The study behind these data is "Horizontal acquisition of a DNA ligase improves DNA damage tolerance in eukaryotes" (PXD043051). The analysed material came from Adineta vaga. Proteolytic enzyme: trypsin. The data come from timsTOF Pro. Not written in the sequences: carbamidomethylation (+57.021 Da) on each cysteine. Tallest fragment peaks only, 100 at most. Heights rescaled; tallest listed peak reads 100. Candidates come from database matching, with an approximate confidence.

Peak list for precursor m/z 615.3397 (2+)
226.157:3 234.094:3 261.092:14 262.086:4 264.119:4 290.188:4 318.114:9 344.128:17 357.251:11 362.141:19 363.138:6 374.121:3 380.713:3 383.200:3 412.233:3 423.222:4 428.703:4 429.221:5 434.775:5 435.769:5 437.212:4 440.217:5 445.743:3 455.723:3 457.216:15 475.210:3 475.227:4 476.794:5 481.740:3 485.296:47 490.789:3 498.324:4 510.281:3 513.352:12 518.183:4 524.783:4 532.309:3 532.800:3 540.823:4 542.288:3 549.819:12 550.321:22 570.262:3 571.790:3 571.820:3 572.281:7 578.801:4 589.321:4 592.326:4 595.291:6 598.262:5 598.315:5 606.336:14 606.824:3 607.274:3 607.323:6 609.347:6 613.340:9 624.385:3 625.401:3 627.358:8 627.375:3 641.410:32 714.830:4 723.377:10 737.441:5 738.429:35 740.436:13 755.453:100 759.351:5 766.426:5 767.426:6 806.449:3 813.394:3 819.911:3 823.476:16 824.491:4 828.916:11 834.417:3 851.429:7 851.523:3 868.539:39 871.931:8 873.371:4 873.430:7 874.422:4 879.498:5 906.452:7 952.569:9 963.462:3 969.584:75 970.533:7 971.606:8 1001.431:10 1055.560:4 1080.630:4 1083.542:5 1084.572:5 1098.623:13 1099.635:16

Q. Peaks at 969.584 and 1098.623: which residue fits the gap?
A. The spacing of 129.039 matches glutamate (E), whose residue mass is 129.043.

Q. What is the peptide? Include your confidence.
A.
* METLNQRPIK	99%

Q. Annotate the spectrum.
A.
ion	m/z
y3 +PIK	357.251
y4 +R	513.352
y5 +Q	641.410
y6 +N	755.453
y7 +L	868.539
y7^2	434.775
y8 +T	969.584
y8^2	485.296
y9 +E	1098.623
y9^2	549.819
b2 +ME	261.092
b3 +T	362.141
b4 +L	475.227
b7 +NQR	873.430
b7^2	437.212
b9^2 +PI	542.288
y5-NH3	624.385
y6-NH3	738.429
y7-NH3	851.523
y8-NH3	952.569
y9-H2O	1080.630
b3-H2O	344.128
b4-H2O	457.216
b7-NH3^2	428.703
p-H2O^2	606.336
p-NH3^2	606.824
y9 13C	1099.635

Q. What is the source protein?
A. PPIase cyclophilin-type domain-containing protein (QVE165_LOCUS32078, A0A815EYM6, Adineta steineri), residues 348 to 357; number of other genes with the same peptide: 5.